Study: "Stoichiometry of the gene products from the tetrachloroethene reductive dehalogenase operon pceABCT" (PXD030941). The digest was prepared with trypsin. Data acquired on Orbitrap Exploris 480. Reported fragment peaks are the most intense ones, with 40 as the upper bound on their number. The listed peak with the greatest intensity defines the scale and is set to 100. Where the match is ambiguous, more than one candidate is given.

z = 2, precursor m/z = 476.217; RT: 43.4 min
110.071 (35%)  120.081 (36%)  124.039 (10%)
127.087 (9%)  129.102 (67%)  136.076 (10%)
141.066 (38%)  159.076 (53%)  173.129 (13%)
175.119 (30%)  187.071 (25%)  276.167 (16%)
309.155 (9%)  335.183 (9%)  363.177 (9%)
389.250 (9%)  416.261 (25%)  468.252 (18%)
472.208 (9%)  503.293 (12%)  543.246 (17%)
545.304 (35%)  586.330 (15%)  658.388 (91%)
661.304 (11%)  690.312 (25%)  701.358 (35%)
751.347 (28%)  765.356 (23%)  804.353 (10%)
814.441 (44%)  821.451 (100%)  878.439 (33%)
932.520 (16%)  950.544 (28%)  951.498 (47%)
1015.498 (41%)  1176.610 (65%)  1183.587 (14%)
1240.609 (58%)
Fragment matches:
ion	m/z
y1	175.119
y3	472.208
y4	543.246
y5	690.312
y6	804.353
immonium H	110.071
immonium F	120.081
Best candidate: FNFAC[+57.0215]HR
Probability: 90%
Modified residues: carbamidomethylation on C5 | Bonds covered: 5 of 6 | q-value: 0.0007 | Measured neutral mass: 950.419 Da | Stretches of unproven order: C5-H6